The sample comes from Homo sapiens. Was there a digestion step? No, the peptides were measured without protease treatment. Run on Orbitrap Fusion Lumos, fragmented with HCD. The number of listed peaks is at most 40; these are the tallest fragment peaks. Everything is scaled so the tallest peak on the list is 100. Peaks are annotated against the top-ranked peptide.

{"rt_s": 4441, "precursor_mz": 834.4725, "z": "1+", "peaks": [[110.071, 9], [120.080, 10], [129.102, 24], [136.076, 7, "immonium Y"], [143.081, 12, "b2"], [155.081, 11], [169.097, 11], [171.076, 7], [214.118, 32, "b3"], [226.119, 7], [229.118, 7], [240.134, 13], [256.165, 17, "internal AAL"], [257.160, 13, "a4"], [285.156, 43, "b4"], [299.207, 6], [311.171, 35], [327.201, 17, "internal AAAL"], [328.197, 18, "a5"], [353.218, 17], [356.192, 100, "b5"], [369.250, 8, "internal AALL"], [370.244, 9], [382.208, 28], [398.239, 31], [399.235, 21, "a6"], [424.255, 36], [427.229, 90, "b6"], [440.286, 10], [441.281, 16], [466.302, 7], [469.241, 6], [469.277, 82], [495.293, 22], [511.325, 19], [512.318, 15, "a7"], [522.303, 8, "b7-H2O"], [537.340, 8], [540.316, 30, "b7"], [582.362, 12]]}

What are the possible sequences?
AAAAAALLY
Match probability: 99%
Runners-up: none

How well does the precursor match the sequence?
The mass error is +0.6 ppm, as the calculated m/z is 834.4720.